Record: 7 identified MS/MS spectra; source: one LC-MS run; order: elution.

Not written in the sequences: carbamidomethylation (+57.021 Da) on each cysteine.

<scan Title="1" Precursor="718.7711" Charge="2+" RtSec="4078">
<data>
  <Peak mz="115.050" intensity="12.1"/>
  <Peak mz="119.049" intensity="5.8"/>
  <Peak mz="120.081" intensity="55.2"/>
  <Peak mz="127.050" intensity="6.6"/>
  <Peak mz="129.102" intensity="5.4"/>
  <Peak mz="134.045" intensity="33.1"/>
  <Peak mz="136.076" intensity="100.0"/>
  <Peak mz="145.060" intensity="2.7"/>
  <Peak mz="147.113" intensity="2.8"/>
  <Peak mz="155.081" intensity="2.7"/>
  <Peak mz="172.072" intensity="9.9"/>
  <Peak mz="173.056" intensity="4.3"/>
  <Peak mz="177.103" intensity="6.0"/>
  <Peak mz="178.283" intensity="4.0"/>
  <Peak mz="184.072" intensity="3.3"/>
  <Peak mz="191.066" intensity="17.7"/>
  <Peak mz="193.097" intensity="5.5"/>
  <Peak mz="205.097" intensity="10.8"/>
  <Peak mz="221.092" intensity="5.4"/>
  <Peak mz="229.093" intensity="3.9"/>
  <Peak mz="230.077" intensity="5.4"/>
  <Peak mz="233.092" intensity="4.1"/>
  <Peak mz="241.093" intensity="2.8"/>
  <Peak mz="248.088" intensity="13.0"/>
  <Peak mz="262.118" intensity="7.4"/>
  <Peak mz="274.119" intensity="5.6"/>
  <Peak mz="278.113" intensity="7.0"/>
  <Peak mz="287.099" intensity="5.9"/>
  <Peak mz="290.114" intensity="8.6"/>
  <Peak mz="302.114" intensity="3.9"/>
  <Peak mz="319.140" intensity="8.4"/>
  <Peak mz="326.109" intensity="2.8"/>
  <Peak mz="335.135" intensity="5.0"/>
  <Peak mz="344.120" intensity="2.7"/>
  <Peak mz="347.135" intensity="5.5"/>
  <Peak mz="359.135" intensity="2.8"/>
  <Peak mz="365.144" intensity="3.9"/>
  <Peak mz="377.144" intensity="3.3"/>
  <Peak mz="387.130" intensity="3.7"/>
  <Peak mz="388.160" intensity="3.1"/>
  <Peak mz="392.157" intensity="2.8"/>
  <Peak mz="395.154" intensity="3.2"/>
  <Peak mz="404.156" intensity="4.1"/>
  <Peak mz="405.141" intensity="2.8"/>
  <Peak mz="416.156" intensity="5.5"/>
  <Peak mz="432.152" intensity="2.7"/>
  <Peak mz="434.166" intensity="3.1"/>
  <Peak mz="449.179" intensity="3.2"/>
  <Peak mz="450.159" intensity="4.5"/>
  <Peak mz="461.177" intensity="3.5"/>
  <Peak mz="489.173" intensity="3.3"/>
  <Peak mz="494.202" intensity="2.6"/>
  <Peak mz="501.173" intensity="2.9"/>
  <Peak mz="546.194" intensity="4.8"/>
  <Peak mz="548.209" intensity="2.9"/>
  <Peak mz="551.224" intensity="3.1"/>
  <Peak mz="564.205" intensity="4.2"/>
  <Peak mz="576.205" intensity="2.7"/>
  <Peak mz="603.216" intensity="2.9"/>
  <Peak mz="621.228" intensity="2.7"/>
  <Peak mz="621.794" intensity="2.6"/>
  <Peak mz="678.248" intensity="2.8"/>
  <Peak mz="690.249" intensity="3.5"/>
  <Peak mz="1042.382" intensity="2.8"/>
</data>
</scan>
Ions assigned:
136.076,imm(Y)
120.081,imm(F)
134.045,y(1)
191.066,y(2)
248.088,y(3)
115.050,int. GG
205.097,int. GF
172.072,int. NG
290.114,b(3)-H2O
319.140,int. NGF
262.118,int. GFG
278.113,int. YN
127.050,b(2)-H2O
177.103,int. GF-CO
287.099,int. GGGD
347.135,b(4)-H2O
193.097,int. YG-CO
230.077,y(3)-H2O
221.092,int. YG
335.135,int. GYN
173.056,y(2)-H2O
404.156,b(5)-H2O
365.144,b(4)
690.249,b(9)-H2O
461.177,b(6)-H2O
377.144,y(4)-H2O
395.154,y(4)
434.166,y(5)-H2O
548.209,y(6)-H2O
392.157,int. GGYN
1042.382,b(12)
145.060,b(2)
576.205,b(7)-H2O
Peptide matches: {"GSYGGGDGGYNGFGGD": "90%"}
Calculated mass: 1435.5277 Da | Explained intensity: 77% | Specificity: one end was not made by the enzyme | Order taken from the database: G1-S2, Y3-G4, G5-G12

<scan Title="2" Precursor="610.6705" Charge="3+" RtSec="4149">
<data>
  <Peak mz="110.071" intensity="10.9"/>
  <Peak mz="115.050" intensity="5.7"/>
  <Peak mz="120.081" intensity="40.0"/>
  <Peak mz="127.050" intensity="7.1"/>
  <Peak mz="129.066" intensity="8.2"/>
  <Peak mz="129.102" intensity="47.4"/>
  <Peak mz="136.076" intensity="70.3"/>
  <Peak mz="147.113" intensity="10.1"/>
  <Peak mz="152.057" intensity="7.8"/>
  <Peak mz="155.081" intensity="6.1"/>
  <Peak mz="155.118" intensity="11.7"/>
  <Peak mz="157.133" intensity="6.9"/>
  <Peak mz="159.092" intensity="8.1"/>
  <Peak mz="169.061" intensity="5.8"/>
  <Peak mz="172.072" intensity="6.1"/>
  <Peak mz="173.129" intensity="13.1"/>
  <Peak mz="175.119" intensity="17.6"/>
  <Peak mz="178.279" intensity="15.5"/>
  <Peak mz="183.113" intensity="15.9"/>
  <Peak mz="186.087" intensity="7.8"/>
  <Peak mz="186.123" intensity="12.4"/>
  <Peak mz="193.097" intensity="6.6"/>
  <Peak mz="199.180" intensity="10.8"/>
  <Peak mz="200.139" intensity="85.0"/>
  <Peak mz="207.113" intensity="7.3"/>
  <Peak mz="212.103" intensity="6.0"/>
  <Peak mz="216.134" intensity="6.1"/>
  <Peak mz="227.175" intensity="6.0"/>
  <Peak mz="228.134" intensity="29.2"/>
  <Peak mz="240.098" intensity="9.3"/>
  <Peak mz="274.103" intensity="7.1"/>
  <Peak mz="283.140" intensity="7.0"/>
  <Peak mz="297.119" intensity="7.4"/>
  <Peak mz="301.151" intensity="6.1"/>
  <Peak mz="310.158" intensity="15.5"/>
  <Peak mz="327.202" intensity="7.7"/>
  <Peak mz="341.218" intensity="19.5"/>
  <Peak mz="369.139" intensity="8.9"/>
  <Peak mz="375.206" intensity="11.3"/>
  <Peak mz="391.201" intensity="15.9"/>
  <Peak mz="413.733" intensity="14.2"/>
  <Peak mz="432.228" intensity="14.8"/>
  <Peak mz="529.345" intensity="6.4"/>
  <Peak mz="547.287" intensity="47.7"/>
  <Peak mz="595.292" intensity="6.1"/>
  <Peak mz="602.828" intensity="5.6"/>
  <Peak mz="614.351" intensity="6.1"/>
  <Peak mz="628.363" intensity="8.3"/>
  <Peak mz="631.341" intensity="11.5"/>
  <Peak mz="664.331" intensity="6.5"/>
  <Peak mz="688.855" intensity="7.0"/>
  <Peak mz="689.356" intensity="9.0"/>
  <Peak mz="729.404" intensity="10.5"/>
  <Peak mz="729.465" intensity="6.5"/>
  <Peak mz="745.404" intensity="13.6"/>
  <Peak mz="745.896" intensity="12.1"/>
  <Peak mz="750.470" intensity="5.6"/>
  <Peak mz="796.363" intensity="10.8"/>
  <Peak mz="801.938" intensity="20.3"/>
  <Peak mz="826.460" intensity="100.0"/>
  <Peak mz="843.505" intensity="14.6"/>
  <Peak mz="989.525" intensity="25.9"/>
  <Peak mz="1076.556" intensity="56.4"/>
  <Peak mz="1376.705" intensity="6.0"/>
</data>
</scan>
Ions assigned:
826.460,y(5)
200.139,a(2)
136.076,imm(Y)
1076.556,y(7)
228.134,b(2)
989.525,y(6)
801.938,y(12)^2
341.218,b(3)
175.119,y(1)
413.733,y(5)^2
745.404,y(11)^2
186.123,int. GK
631.341,y(9)^2
199.180,int. LL-CO
729.404,y(4)
689.356,y(10)^2+i
628.363,y(3)
688.855,y(10)^2
216.134,int. KS
301.151,int. N[+0.9840]GK
227.175,int. LL
1376.705,y(10)
602.828,y(8)^2
Peptide matches: {"NLLLN[+0.9840]GKSYPTK[+226.0776]VR": "90%"}
Calculated mass: 1828.9869 Da | Explained intensity: 53% | Protein's organism: Mus musculus | Order taken from the database: N1-L2, K12-V13

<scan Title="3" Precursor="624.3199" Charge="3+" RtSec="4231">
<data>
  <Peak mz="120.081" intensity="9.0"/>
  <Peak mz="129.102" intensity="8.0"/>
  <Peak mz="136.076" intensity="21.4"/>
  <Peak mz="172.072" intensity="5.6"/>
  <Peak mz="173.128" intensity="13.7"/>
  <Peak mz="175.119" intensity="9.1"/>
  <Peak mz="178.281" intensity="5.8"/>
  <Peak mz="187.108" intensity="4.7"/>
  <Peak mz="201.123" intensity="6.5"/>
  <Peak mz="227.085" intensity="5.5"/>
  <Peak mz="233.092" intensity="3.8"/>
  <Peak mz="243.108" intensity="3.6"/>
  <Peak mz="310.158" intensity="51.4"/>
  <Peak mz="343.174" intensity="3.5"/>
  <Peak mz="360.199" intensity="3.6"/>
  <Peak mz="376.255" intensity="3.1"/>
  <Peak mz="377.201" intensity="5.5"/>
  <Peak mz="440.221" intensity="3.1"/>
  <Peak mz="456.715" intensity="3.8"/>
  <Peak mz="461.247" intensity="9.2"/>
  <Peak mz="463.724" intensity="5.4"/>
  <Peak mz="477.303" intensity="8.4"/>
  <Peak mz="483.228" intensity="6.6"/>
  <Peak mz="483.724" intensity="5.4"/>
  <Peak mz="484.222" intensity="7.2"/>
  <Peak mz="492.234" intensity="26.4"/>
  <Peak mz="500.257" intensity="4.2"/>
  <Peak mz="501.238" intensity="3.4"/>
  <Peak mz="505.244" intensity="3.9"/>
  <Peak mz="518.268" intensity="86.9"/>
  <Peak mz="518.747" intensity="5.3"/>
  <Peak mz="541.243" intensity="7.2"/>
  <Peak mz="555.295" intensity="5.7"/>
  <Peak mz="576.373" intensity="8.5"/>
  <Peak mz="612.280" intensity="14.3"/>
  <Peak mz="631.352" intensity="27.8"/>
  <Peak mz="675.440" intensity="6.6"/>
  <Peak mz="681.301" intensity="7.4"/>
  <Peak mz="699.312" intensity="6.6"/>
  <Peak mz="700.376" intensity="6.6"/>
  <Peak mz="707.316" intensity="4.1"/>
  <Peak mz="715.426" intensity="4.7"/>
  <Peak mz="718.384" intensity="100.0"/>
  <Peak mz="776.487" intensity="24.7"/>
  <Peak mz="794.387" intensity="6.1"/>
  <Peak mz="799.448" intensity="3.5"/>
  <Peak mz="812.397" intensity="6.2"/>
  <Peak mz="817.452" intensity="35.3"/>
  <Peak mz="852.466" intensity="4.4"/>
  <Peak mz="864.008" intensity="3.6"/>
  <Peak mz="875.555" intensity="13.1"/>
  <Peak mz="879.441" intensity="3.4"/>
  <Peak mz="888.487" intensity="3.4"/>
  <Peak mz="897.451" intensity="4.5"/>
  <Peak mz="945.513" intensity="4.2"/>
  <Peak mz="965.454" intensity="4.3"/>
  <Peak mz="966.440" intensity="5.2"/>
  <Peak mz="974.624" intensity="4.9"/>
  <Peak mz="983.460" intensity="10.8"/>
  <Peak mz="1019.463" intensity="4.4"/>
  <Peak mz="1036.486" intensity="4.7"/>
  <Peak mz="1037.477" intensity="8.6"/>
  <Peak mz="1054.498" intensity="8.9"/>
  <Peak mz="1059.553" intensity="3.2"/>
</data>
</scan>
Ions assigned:
718.384,y(7)
518.268,y(5)
817.452,y(8)
631.352,y(6)
492.234,b(8)^2
612.280,b(4)
173.128,int. SL-CO
983.460,b(8)
461.247,y(4)
175.119,y(1)
1054.498,b(9)
1037.477,b(9)-NH3
681.301,b(5)-H2O
484.222,int. EK[+226.0776]
541.243,int. GEK[+226.0776]
699.312,b(5)
483.228,b(8)-H2O^2
700.376,y(7)-H2O
201.123,int. SL
812.397,b(6)
794.387,b(6)-H2O
555.295,int. K[+226.0776]SL
172.072,int. NG
463.724,b(7)^2
483.724,b(8)-NH3^2
518.747,b(9)-H2O^2
966.440,b(8)-NH3
187.108,int. VS
1036.486,b(9)-H2O
965.454,b(8)-H2O
945.513,y(10)
500.257,y(5)-H2O
360.199,y(3)
243.108,int. NGA
799.448,y(8)-H2O
343.174,y(3)-NH3
501.238,y(5)-NH3
888.487,y(9)
1059.553,y(11)
Peptide matches: {"AGEK[+226.0776]SLNGAVSLGTNAR": "85%"}
Calculated mass: 1869.9367 Da | Explained intensity: 69% | Protein's organism: Mus musculus | Order taken from the database: A1-K4, N15-A16

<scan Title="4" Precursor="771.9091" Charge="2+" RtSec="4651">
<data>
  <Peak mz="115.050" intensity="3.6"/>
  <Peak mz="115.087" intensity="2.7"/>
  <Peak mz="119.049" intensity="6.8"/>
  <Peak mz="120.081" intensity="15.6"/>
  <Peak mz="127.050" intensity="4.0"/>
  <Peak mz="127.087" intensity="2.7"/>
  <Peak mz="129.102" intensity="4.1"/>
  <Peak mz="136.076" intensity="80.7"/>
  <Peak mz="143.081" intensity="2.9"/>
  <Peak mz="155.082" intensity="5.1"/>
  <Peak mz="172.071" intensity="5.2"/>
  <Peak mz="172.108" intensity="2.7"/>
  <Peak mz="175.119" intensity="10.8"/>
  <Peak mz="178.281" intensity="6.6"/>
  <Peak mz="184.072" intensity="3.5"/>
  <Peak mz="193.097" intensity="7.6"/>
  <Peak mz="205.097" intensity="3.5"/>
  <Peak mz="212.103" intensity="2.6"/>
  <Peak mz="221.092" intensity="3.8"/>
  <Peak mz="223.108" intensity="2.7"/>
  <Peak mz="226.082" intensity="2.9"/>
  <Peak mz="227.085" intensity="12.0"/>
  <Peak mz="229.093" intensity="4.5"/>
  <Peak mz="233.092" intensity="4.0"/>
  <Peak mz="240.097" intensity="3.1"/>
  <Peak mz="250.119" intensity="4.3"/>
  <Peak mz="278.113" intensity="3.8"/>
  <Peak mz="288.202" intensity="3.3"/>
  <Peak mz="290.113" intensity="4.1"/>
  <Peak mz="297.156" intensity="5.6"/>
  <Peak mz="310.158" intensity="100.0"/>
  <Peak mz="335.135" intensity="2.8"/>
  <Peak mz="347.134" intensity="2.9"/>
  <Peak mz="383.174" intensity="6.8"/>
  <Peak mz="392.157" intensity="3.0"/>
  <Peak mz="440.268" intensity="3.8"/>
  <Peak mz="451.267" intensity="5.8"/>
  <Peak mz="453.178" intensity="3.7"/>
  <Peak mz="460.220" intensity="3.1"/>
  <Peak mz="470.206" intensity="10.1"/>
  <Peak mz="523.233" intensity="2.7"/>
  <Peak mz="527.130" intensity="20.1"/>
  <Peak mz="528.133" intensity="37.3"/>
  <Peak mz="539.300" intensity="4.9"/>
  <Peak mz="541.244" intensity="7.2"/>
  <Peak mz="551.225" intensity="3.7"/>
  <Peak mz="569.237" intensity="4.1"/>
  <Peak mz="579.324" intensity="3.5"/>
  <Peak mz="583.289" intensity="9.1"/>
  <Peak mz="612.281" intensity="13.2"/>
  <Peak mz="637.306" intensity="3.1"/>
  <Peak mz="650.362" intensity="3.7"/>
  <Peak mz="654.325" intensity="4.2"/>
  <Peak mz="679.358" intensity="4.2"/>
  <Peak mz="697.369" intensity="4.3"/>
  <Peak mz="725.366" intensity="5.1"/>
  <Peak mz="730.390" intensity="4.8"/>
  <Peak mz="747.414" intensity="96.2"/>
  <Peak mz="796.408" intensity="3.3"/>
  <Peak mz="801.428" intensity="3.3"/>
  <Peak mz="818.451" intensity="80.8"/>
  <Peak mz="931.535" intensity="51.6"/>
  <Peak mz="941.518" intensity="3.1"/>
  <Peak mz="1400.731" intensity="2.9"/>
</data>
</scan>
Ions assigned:
747.414,y(6)
818.451,y(7)
136.076,imm(Y)
931.535,y(8)
612.281,b(4)
175.119,y(1)
470.206,int. DK[+226.0776]
583.289,int. DK[+226.0776]L
541.244,int. ADK[+226.0776]
451.267,y(3)
297.156,int. PAQ
725.366,b(5)
539.300,int. K[+226.0776]LA
730.390,y(6)-NH3
697.369,a(5)
654.325,int. ADK[+226.0776]L
650.362,y(5)
579.324,y(4)
801.428,y(7)-NH3
796.408,b(6)
288.202,y(2)
240.097,b(3)-H2O
460.220,int. PAQY
143.081,b(2)
1400.731,y(10)
115.087,a(2)
Peptide matches: {"AADK[+226.0776]LAPAQYIR": "90%"}
Calculated mass: 1541.8024 Da | Explained intensity: 57% | Protein's organism: Mus musculus | Order taken from the database: D3-K4

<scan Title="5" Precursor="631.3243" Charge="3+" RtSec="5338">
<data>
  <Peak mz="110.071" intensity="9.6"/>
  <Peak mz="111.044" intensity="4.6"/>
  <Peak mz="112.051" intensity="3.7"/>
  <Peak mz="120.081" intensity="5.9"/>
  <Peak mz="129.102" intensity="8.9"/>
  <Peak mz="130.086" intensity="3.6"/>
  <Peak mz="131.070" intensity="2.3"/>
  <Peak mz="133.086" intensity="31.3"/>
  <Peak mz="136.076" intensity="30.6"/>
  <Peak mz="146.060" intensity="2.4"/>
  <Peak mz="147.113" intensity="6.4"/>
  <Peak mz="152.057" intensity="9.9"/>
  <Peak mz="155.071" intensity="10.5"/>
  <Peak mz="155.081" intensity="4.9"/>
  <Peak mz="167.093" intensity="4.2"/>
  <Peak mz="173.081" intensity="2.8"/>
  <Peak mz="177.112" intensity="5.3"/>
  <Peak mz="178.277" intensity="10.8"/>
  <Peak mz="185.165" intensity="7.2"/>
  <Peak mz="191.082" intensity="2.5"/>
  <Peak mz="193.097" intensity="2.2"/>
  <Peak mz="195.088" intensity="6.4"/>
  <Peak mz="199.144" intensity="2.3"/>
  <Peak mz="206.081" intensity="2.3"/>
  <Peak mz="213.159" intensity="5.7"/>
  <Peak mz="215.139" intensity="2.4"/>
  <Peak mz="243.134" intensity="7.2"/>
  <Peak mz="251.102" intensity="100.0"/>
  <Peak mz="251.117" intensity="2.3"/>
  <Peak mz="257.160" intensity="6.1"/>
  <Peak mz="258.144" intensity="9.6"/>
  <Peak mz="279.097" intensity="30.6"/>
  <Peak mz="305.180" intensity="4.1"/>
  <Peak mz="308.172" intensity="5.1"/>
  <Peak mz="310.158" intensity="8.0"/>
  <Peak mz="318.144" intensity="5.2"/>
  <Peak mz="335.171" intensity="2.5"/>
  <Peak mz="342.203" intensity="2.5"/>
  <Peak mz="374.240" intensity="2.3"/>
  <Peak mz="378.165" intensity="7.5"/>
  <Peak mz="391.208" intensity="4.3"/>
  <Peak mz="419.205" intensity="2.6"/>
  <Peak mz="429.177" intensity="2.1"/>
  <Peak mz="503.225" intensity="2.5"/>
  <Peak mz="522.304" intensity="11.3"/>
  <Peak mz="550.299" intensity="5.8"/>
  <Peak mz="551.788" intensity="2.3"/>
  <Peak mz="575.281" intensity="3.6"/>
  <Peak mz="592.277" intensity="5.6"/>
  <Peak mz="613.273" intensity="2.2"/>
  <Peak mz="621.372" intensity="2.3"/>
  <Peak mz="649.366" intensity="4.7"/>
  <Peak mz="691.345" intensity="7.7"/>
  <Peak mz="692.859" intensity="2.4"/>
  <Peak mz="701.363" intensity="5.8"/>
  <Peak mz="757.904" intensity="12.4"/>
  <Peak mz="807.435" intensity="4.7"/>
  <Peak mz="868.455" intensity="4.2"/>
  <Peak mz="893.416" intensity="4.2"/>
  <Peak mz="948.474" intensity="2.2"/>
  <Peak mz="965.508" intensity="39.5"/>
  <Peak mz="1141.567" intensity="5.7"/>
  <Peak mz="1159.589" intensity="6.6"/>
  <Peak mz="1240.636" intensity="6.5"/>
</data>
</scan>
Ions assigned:
251.102,a(2)
965.508,y(7)
279.097,b(2)
136.076,imm(Y)
757.904,y(12)^2
110.071,imm(H)
258.144,y(2)-NH3
129.102,y(1)-H2O
691.345,int. PYLW[+31.9898]V
378.165,b(3)
243.134,int. LE
185.165,int. VL-CO
1159.589,y(9)
195.088,int. GH
147.113,y(1)
257.160,y(2)-H2O
701.363,y(11)^2
213.159,int. VL
592.277,int. PYLW[+31.9898]
318.144,int. W[+31.9898]V
308.172,int. LGH
807.435,y(13)^2
868.455,y(6)
167.093,int. GH-CO
130.086,y(1)-NH3
575.281,y(4)-NH3
342.203,int. VLE
215.139,int. LE-CO
374.240,y(3)
551.788,y(8)^2
948.474,y(7)-NH3
Peptide matches: {"DYVLELGHPYLW[+31.9898]VQK": "90%"}
Calculated mass: 1890.9516 Da | Explained intensity: 67% | Protein's organism: Mus musculus | Order taken from the database: D1-Y2, E5-L6, Y10-W12, V13-Q14

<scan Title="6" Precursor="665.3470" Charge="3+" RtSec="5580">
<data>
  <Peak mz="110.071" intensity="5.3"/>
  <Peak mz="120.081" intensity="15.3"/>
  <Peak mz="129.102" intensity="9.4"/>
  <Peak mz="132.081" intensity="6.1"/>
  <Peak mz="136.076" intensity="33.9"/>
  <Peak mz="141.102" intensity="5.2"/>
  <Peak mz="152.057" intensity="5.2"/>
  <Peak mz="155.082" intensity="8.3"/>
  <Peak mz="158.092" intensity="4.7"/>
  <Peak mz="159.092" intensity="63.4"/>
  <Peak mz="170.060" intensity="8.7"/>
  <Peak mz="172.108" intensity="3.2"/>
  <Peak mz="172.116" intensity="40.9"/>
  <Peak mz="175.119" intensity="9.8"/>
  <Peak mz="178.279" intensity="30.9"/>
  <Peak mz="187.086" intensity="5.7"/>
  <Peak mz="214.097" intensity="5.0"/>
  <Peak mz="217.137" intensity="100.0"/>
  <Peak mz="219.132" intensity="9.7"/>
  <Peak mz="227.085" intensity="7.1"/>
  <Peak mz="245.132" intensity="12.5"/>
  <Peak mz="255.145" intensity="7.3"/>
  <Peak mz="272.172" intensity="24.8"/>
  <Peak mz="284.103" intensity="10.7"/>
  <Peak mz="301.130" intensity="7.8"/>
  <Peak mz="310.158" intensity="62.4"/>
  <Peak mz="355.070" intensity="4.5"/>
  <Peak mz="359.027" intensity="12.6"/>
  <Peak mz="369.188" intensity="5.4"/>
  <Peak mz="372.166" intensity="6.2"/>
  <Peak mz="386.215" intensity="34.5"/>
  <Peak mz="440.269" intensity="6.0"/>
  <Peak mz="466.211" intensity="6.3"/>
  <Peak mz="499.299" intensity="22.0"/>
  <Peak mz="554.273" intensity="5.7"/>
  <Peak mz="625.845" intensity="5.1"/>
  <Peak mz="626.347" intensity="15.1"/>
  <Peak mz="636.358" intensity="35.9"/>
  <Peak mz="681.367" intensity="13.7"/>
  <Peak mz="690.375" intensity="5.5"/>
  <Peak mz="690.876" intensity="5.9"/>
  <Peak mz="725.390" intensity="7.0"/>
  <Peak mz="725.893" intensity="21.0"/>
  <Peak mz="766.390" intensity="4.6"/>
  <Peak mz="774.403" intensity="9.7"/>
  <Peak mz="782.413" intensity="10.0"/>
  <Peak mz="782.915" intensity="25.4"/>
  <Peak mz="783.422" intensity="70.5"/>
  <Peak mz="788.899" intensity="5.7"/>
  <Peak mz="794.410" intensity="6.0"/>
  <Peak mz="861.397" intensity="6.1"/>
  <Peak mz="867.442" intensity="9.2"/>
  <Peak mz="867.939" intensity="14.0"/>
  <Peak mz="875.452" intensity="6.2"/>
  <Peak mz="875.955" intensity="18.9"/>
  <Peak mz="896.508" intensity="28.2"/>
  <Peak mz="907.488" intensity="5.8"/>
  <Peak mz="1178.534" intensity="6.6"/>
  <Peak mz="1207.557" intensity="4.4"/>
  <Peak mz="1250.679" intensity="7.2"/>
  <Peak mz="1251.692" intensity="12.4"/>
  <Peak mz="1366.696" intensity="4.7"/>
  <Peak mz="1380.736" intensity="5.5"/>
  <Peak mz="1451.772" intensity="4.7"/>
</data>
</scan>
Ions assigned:
217.137,a(2)
783.422,y(6)
159.092,imm(W)
636.358,y(5)
386.215,y(3)
896.508,y(7)
272.172,y(2)
499.299,y(4)
120.081,imm(F)
681.367,y(9)-NH3^2
245.132,b(2)
782.413,y(11)^2
175.119,y(1)
301.130,int. WN
255.145,y(2)-NH3
1250.679,y(8)
725.390,y(10)^2
875.452,y(12)^2
372.166,int. WNA
554.273,int. AQK[+226.0776]
369.188,y(3)-NH3
110.071,imm(H)
625.845,y(8)^2
158.092,y(1)-NH3
Peptide matches: {"MIWNAQK[+226.0776]IFHINPR": "90%"}
Calculated mass: 1993.0179 Da | Explained intensity: 52% | Protein's organism: Mus musculus | Order taken from the database: M1-I2, A5-Q6

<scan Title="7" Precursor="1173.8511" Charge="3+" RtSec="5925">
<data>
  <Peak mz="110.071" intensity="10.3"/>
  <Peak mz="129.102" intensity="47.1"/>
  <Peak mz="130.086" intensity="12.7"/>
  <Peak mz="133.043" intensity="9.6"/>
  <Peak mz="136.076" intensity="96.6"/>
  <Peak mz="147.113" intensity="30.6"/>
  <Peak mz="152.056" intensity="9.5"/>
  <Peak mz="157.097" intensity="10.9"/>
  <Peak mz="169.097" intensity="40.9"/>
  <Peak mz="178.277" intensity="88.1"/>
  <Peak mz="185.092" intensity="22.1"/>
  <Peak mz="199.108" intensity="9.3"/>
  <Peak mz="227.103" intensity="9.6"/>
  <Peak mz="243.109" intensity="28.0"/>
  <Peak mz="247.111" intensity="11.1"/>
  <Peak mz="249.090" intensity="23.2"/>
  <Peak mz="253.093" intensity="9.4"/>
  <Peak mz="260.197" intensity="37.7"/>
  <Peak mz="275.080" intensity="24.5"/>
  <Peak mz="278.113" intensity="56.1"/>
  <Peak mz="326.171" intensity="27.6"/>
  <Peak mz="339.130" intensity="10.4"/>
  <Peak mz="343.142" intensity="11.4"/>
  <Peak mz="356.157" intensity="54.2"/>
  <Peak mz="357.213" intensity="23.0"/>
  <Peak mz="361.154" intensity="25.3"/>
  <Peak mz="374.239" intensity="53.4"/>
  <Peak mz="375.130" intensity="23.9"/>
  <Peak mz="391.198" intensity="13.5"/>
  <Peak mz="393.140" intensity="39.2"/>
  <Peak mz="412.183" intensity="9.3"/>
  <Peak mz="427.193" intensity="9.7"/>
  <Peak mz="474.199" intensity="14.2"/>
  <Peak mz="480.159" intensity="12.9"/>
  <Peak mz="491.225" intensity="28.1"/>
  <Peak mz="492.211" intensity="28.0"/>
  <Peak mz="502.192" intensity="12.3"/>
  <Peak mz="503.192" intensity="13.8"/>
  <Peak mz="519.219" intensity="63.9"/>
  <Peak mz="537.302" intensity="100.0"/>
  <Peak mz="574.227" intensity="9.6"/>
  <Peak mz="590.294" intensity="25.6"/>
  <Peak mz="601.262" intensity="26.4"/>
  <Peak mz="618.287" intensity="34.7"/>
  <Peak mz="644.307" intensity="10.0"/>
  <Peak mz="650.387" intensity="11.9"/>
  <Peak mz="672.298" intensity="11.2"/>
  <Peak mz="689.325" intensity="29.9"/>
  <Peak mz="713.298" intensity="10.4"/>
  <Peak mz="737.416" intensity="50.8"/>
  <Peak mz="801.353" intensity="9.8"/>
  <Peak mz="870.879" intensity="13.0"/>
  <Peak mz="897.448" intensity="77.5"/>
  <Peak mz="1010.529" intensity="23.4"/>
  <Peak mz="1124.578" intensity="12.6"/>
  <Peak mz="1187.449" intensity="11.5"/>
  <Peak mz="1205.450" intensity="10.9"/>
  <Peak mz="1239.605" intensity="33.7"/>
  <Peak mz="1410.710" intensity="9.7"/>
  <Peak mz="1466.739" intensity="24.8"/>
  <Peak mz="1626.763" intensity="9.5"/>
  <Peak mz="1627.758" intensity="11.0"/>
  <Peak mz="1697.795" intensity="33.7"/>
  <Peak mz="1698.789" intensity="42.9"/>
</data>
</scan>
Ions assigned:
537.302,y(4)
136.076,imm(Y)
897.448,y(7)
519.219,int. PSGNY
278.113,int. NY
356.157,int. PSGN
374.239,y(3)
737.416,y(6)
129.102,y(1)-H2O
1698.789,y(15)+i
169.097,int. AP
393.140,b(3)
260.197,y(2)
618.287,int. PSGNYV
1697.795,y(15)
1239.605,y(10)
147.113,y(1)
492.211,b(4)
361.154,int. ICS
1466.739,y(13)
275.080,int. CGG
375.130,b(3)-H2O
1010.529,y(8)
249.090,int. M[+15.9949]T
357.213,y(3)-NH3
185.092,int. PS
474.199,b(4)-H2O
503.192,int. DNIC
391.198,int. IYN
480.159,int. M[+15.9949]TCA
130.086,y(1)-NH3
1124.578,y(9)
650.387,y(5)
1187.449,b(10)-H2O
343.142,int. ICS-H2O
247.111,int. VM[+15.9949]
1627.758,y(14)+i
157.097,int. PS-CO
1205.450,b(10)
133.043,imm(C(cam))
1626.763,y(14)
Peptide matches: {"SSW[+31.9898]VM[+15.9949]TCAYAPSGNYVACGGLDNICSIYNLK": "85%"}
Calculated mass: 3518.5251 Da | Explained intensity: 76% | Order taken from the database: S1-W3, M5-A10, P11-V16, G19-L21

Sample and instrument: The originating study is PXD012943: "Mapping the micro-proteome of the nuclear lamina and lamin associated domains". The sample is from Mus musculus. The proteins underwent trypsin digestion. The spectra come from LTQ Orbitrap, and fragmentation was by HCD.